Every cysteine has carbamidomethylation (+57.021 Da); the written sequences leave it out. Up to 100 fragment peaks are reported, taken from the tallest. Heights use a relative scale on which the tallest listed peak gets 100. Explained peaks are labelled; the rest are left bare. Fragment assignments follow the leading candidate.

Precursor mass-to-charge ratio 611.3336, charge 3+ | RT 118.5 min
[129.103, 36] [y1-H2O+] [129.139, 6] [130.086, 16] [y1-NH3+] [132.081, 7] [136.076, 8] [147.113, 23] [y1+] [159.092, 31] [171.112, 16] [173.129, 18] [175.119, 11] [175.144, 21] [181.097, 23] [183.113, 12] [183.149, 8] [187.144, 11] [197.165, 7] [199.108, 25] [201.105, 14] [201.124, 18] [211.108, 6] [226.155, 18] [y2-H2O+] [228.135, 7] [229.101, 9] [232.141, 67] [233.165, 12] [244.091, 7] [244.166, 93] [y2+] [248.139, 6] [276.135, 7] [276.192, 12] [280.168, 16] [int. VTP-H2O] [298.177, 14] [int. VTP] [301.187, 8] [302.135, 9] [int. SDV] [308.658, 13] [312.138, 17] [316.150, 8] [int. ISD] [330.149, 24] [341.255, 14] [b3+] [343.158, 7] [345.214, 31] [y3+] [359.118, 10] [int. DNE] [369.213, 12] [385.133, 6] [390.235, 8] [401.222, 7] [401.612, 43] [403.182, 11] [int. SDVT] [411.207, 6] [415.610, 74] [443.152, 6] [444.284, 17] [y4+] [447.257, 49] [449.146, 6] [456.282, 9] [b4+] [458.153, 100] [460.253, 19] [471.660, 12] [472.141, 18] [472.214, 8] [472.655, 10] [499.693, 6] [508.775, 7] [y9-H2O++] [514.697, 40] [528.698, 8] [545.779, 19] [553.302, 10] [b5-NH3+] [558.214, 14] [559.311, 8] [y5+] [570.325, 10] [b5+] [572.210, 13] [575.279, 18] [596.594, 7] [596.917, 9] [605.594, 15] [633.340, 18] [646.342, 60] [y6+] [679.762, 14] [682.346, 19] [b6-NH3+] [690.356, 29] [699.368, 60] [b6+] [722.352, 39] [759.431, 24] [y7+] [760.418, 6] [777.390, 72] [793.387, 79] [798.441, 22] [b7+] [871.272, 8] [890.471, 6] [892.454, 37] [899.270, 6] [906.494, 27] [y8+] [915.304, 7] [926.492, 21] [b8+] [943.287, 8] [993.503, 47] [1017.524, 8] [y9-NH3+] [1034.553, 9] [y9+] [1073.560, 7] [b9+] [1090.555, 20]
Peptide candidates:
1. KVIDNEVQFISDVTPK (confidence 99%)
Precursor error: +3.4 ppm
Intensity explained: 31%
Bonds covered: 13 of 15
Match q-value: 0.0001
Source protein: RRM domain-containing protein (nifk-1, Q22135)
Species: Caenorhabditis elegans
Neutral mass: 1830.979 Da
Order not fixed by the main ion series: K1-I3

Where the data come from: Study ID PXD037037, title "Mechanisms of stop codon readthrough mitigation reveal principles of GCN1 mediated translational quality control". Organisms in this study: Caenorhabditis elegans and Homo sapiens. enzyme=trypsin. Tandem mass spectra were obtained on Q Exactive HF by means of HCD fragmentation.